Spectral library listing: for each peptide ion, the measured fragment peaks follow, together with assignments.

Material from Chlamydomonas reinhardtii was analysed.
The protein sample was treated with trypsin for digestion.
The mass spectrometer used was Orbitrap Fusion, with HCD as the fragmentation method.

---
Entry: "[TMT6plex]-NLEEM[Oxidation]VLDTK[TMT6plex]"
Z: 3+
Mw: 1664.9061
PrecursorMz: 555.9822
ions:
- mz: 173.472
  abundance: 3
- mz: 219.116
  abundance: 3
- mz: 230.171
  abundance: 19
  assignment: "intact tag"
- mz: 277.085
  abundance: 13
  assignment: "internal EM[Oxidation]"
- mz: 293.674
  abundance: 3
- mz: 301.244
  abundance: 18
- mz: 329.239
  abundance: 47
- mz: 344.214
  abundance: 7
  assignment: "b_1"
- mz: 358.194
  abundance: 4
- mz: 376.276
  abundance: 26
  assignment: "y_1"
- mz: 388.118
  abundance: 5
- mz: 390.709
  abundance: 3
- mz: 399.713
  abundance: 3
- mz: 422.708
  abundance: 8
- mz: 431.713
  abundance: 13
- mz: 435.252
  abundance: 9
- mz: 457.298
  abundance: 18
  assignment: "b_2"
- mz: 477.324
  abundance: 49
  assignment: "y_2"
- mz: 491.794
  abundance: 3
- mz: 534.643
  abundance: 6
  assignment: "p-CH4SO^3"
- mz: 539.377
  abundance: 6
- mz: 572.398
  abundance: 35
- mz: 574.339
  abundance: 14
  assignment: "y_3-H2O"
- mz: 586.341
  abundance: 35
  assignment: "b_3"
- mz: 591.352
  abundance: 4
- mz: 592.351
  abundance: 100
  assignment: "y_3"
- mz: 687.420
  abundance: 10
  assignment: "y_4-H2O"
- mz: 697.374
  abundance: 4
  assignment: "b_4-H2O"
- mz: 705.436
  abundance: 45
  assignment: "y_4"
- mz: 715.384
  abundance: 55
  assignment: "b_4"
- mz: 770.428
  abundance: 3
- mz: 782.536
  abundance: 66
- mz: 798.423
  abundance: 13
  assignment: "b_5-CH4SO"
- mz: 804.505
  abundance: 8
  assignment: "y_5"
- mz: 862.420
  abundance: 67
  assignment: "b_5"
- mz: 881.596
  abundance: 3
- mz: 897.490
  abundance: 6
  assignment: "b_6-CH4SO"
- mz: 933.493
  abundance: 5
  assignment: "a_6"
- mz: 953.640
  abundance: 9
- mz: 961.488
  abundance: 27
  assignment: "b_6"
Certainty: 90%

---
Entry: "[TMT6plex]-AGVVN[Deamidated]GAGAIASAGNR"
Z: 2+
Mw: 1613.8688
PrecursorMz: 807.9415
ions:
- mz: 173.472
  abundance: 12
- mz: 175.119
  abundance: 8
  assignment: "y_1"
- mz: 230.170
  abundance: 19
  assignment: "intact tag"
- mz: 273.212
  abundance: 7
  assignment: "a_1"
- mz: 301.207
  abundance: 9
  assignment: "b_1"
- mz: 343.253
  abundance: 4
- mz: 358.229
  abundance: 9
  assignment: "b_2"
- mz: 417.223
  abundance: 3
  assignment: "y_4"
- mz: 429.304
  abundance: 11
  assignment: "a_3"
- mz: 457.297
  abundance: 24
  assignment: "b_3"
- mz: 528.373
  abundance: 4
  assignment: "a_4"
- mz: 556.366
  abundance: 19
  assignment: "b_4"
- mz: 574.379
  abundance: 4
- mz: 575.294
  abundance: 3
  assignment: "y_6"
- mz: 671.394
  abundance: 54
  assignment: "b_5"
- mz: 728.420
  abundance: 3
  assignment: "b_6"
- mz: 775.414
  abundance: 3
- mz: 775.900
  abundance: 3
- mz: 789.414
  abundance: 4
- mz: 790.437
  abundance: 4
- mz: 798.416
  abundance: 3
  assignment: "y_9-H2O"
- mz: 798.939
  abundance: 15
  assignment: "p-H2O^2"
- mz: 816.430
  abundance: 4
  assignment: "y_9"
- mz: 856.478
  abundance: 4
  assignment: "b_8"
- mz: 887.474
  abundance: 4
  assignment: "y_10"
- mz: 927.504
  abundance: 15
  assignment: "b_9"
- mz: 944.492
  abundance: 100
  assignment: "y_11"
- mz: 1013.521
  abundance: 4
- mz: 1040.600
  abundance: 6
  assignment: "b_10"
- mz: 1041.517
  abundance: 4
  assignment: "y_12-H2O"
- mz: 1042.501
  abundance: 3
  assignment: "y_12-NH3"
- mz: 1059.520
  abundance: 36
  assignment: "y_12"
- mz: 1111.628
  abundance: 5
  assignment: "b_11"
- mz: 1158.585
  abundance: 21
  assignment: "y_13"
- mz: 1198.647
  abundance: 2
  assignment: "b_12"
- mz: 1257.660
  abundance: 4
  assignment: "y_14"
- mz: 1314.676
  abundance: 12
  assignment: "y_15"
- mz: 1385.708
  abundance: 6
- mz: 1440.739
  abundance: 3
  assignment: "b_15"
- mz: 1457.750
  abundance: 28
Certainty: 99%

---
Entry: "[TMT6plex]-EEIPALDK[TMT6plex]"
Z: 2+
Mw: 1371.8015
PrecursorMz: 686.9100
ions:
- mz: 120.081
  abundance: 9
- mz: 173.467
  abundance: 9
- mz: 230.170
  abundance: 32
  assignment: "intact tag"
- mz: 242.113
  abundance: 16
- mz: 357.702
  abundance: 7
- mz: 359.212
  abundance: 12
  assignment: "b_1"
- mz: 376.276
  abundance: 51
  assignment: "y_1"
- mz: 460.260
  abundance: 9
  assignment: "a_2"
- mz: 488.256
  abundance: 54
  assignment: "b_2"
- mz: 491.302
  abundance: 8
  assignment: "y_2"
- mz: 573.346
  abundance: 16
  assignment: "a_3"
- mz: 601.340
  abundance: 58
  assignment: "b_3"
- mz: 604.386
  abundance: 7
  assignment: "y_3"
- mz: 635.322
  abundance: 7
- mz: 647.372
  abundance: 11
- mz: 677.901
  abundance: 12
  assignment: "p-H2O^2"
- mz: 700.395
  abundance: 7
- mz: 734.373
  abundance: 8
- mz: 758.955
  abundance: 26
- mz: 769.440
  abundance: 7
  assignment: "b_5"
- mz: 772.479
  abundance: 100
  assignment: "y_5"
- mz: 798.385
  abundance: 18
- mz: 799.387
  abundance: 22
- mz: 805.407
  abundance: 25
- mz: 813.482
  abundance: 8
- mz: 864.503
  abundance: 19
  assignment: "b_6-H2O"
- mz: 885.561
  abundance: 15
  assignment: "y_6"
- mz: 918.499
  abundance: 10
- mz: 965.465
  abundance: 14
- mz: 983.474
  abundance: 12
- mz: 997.545
  abundance: 31
  assignment: "b_7"
- mz: 1014.608
  abundance: 10
  assignment: "y_7"
- mz: 1015.562
  abundance: 7
- mz: 1096.561
  abundance: 15
- mz: 1098.583
  abundance: 11
- mz: 1143.642
  abundance: 8
- mz: 1209.635
  abundance: 7
- mz: 1215.682
  abundance: 44
- mz: 1217.700
  abundance: 12
- mz: 1218.693
  abundance: 44
Certainty: 99%